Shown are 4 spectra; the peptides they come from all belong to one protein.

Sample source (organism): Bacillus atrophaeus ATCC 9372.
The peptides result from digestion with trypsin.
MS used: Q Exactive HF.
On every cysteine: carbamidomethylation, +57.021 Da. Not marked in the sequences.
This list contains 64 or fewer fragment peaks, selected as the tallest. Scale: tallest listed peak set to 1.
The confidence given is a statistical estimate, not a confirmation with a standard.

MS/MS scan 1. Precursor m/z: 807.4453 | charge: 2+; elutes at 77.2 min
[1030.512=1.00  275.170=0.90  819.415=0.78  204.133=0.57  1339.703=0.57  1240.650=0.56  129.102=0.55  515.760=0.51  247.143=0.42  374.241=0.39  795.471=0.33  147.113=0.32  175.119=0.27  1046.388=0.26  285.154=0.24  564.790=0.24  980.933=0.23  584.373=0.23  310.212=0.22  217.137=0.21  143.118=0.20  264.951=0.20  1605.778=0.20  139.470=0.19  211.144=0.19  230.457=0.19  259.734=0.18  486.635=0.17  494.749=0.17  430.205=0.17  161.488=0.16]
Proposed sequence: VFVAMRDPNPLVAGK (prob. 99%)
Peaks accounted for:
[1030.512=1.00 [b9]  275.170=0.90 [y3]  819.415=0.78 [b7]  204.133=0.57 [y2]  1339.703=0.57 [b12]  1240.650=0.56 [b11]  129.102=0.55 [y1-H2O]  515.760=0.51 [b9++]  247.143=0.42 [b2]  374.241=0.39 [y4]  795.471=0.33 [y8]  147.113=0.32 [y1]  175.119=0.27 [unassigned]  1046.388=0.26 [unassigned]  285.154=0.24 [unassigned]  564.790=0.24 [unassigned]  980.933=0.23 [unassigned]  584.373=0.23 [y6]  310.212=0.22 [internal-PLV]  217.137=0.21 [unassigned]  143.118=0.20 [unassigned]  264.951=0.20 [unassigned]  1605.778=0.20 [unassigned]  139.470=0.19 [unassigned]  211.144=0.19 [internal-PL]  230.457=0.19 [unassigned]  259.734=0.18 [unassigned]  486.635=0.17 [unassigned]  494.749=0.17 [unassigned]  430.205=0.17 [unassigned]  161.488=0.16 [unassigned]]

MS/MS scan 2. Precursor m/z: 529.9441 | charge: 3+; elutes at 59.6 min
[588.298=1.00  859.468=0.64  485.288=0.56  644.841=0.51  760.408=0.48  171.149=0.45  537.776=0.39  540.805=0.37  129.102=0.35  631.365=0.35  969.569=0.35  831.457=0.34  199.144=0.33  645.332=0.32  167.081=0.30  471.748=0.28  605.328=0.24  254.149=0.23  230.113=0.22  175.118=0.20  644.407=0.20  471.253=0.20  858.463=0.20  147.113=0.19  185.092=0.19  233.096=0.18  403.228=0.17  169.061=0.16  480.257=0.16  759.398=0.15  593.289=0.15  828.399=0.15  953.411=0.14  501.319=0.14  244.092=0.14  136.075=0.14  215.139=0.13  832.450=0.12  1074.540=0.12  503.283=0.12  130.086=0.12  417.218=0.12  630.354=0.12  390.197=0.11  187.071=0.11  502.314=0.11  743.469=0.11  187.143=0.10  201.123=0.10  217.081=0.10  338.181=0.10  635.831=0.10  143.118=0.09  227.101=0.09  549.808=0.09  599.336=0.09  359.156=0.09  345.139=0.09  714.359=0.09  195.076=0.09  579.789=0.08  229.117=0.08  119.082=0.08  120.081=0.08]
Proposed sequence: EGILTDQAEKLNEK (prob. 99%)
Peaks accounted for:
[588.298=1.00 [y10++]  859.468=0.64 [unassigned]  485.288=0.56 [unassigned]  644.841=0.51 [y11++]  760.408=0.48 [y6]  171.149=0.45 [unassigned]  537.776=0.39 [y9++]  540.805=0.37 [unassigned]  129.102=0.35 [y1-H2O]  631.365=0.35 [y5]  969.569=0.35 [unassigned]  831.457=0.34 [y7]  199.144=0.33 [unassigned]  645.332=0.32 [unassigned]  167.081=0.30 [unassigned]  471.748=0.28 [y8-NH3++]  605.328=0.24 [unassigned]  254.149=0.23 [unassigned]  230.113=0.22 [unassigned]  175.118=0.20 [unassigned]  644.407=0.20 [unassigned]  471.253=0.20 [y8-H2O++]  858.463=0.20 [unassigned]  147.113=0.19 [y1]  185.092=0.19 [unassigned]  233.096=0.18 [unassigned]  403.228=0.17 [unassigned]  169.061=0.16 [b2-H2O]  480.257=0.16 [y8++]  759.398=0.15 [unassigned]  593.289=0.15 [unassigned]  828.399=0.15 [b8]  953.411=0.14 [unassigned]  501.319=0.14 [unassigned]  244.092=0.14 [unassigned]  136.075=0.14 [unassigned]  215.139=0.13 [unassigned]  832.450=0.12 [unassigned]  1074.540=0.12 [y9]  503.283=0.12 [y4]  130.086=0.12 [y1-NH3]  417.218=0.12 [unassigned]  630.354=0.12 [unassigned]  390.197=0.11 [y3]  187.071=0.11 [b2]  502.314=0.11 [unassigned]  743.469=0.11 [unassigned]  187.143=0.10 [unassigned]  201.123=0.10 [unassigned]  217.081=0.10 [unassigned]  338.181=0.10 [unassigned]  635.831=0.10 [y11-H2O++]  143.118=0.09 [unassigned]  227.101=0.09 [unassigned]  549.808=0.09 [unassigned]  599.336=0.09 [unassigned]  359.156=0.09 [unassigned]  345.139=0.09 [internal-TDQ]  714.359=0.09 [unassigned]  195.076=0.09 [unassigned]  579.789=0.08 [y10-NH3++]  229.117=0.08 [unassigned]  119.082=0.08 [unassigned]  120.081=0.08 [unassigned]]

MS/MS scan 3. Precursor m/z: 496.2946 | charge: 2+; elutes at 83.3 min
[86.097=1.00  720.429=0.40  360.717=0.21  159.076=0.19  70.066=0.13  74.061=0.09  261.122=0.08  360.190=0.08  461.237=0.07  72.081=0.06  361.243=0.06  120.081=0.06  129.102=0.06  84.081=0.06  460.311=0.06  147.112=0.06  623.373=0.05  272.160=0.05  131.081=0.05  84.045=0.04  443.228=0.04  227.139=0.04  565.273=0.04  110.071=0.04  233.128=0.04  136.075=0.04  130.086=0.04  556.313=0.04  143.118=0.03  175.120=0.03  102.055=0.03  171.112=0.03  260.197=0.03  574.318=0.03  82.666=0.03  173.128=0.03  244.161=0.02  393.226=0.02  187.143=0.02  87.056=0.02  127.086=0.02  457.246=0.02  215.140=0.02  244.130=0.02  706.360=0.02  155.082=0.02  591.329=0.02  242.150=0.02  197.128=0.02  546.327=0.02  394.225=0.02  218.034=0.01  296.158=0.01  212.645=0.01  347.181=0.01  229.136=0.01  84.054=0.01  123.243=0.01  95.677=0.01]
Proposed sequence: TGLPYVTLK (prob. 99%)
Peaks accounted for:
[86.097=1.00 [Imm-L/I]  720.429=0.40 [y6]  360.717=0.21 [y6++]  159.076=0.19 [b2]  70.066=0.13 [Imm-P]  74.061=0.09 [a1]  261.122=0.08 [internal-PY]  360.190=0.08 [internal-PYV]  461.237=0.07 [internal-PYVT]  72.081=0.06 [Imm-V]  361.243=0.06 [y3]  120.081=0.06 [unassigned]  129.102=0.06 [y1-H2O]  84.081=0.06 [Imm-K-NH3]  460.311=0.06 [y4]  147.112=0.06 [y1]  623.373=0.05 [y5]  272.160=0.05 [b3]  131.081=0.05 [a2]  84.045=0.04 [unassigned]  443.228=0.04 [unassigned]  227.139=0.04 [unassigned]  565.273=0.04 [unassigned]  110.071=0.04 [unassigned]  233.128=0.04 [internal-PY-CO]  136.075=0.04 [Imm-Y]  130.086=0.04 [y1-NH3]  556.313=0.04 [unassigned]  143.118=0.03 [internal-GL-CO]  175.120=0.03 [unassigned]  102.055=0.03 [unassigned]  171.112=0.03 [internal-GL]  260.197=0.03 [y2]  574.318=0.03 [internal-PYVTL]  82.666=0.03 [unassigned]  173.128=0.03 [unassigned]  244.161=0.02 [unassigned]  393.226=0.02 [unassigned]  187.143=0.02 [internal-TL-CO]  87.056=0.02 [unassigned]  127.086=0.02 [unassigned]  457.246=0.02 [unassigned]  215.140=0.02 [internal-TL]  244.130=0.02 [unassigned]  706.360=0.02 [unassigned]  155.082=0.02 [unassigned]  591.329=0.02 [unassigned]  242.150=0.02 [unassigned]  197.128=0.02 [internal-TL-H2O]  546.327=0.02 [unassigned]  394.225=0.02 [unassigned]  218.034=0.01 [unassigned]  296.158=0.01 [unassigned]  212.645=0.01 [unassigned]  347.181=0.01 [unassigned]  229.136=0.01 [unassigned]  84.054=0.01 [unassigned]  123.243=0.01 [unassigned]  95.677=0.01 [unassigned]]

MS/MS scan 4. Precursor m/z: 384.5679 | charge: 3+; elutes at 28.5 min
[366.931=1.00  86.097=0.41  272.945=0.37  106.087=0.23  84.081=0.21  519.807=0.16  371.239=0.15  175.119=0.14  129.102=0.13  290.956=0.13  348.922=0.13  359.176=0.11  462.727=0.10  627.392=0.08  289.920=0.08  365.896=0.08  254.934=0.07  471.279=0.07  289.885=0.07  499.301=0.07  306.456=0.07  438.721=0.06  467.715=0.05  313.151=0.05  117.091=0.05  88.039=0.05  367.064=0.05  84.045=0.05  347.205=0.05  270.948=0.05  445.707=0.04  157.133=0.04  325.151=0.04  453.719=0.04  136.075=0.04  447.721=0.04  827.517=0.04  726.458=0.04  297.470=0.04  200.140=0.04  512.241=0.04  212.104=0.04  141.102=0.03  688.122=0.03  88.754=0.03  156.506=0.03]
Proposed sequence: LPNTVKQPVR (prob. 99%)
Peaks accounted for:
[366.931=1.00 [unassigned]  86.097=0.41 [Imm-L/I]  272.945=0.37 [unassigned]  106.087=0.23 [unassigned]  84.081=0.21 [Imm-K-NH3]  519.807=0.16 [y9++]  371.239=0.15 [y3]  175.119=0.14 [y1]  129.102=0.13 [unassigned]  290.956=0.13 [unassigned]  348.922=0.13 [unassigned]  359.176=0.11 [unassigned]  462.727=0.10 [unassigned]  627.392=0.08 [y5]  289.920=0.08 [unassigned]  365.896=0.08 [unassigned]  254.934=0.07 [unassigned]  471.279=0.07 [y8++]  289.885=0.07 [unassigned]  499.301=0.07 [y4]  306.456=0.07 [unassigned]  438.721=0.06 [unassigned]  467.715=0.05 [unassigned]  313.151=0.05 [internal-PNT]  117.091=0.05 [unassigned]  88.039=0.05 [unassigned]  367.064=0.05 [unassigned]  84.045=0.05 [Imm-Q-NH3]  347.205=0.05 [unassigned]  270.948=0.05 [unassigned]  445.707=0.04 [unassigned]  157.133=0.04 [unassigned]  325.151=0.04 [unassigned]  453.719=0.04 [unassigned]  136.075=0.04 [unassigned]  447.721=0.04 [unassigned]  827.517=0.04 [y7]  726.458=0.04 [y6]  297.470=0.04 [unassigned]  200.140=0.04 [unassigned]  512.241=0.04 [unassigned]  212.104=0.04 [unassigned]  141.102=0.03 [unassigned]  688.122=0.03 [unassigned]  88.754=0.03 [unassigned]  156.506=0.03 [unassigned]]

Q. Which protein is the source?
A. Riboflavin biosynthesis protein RibD (BATR1942_09520, A0ABN3ZES1).

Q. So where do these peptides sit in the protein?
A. VFVAMRDPNPLVAGK (95-109), EGILTDQAEKLNEK (123-136), TGLPYVTLK (143-151), LPNTVKQPVR (207-216).

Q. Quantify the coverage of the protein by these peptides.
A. Out of 363 residues, 48; that is 13%.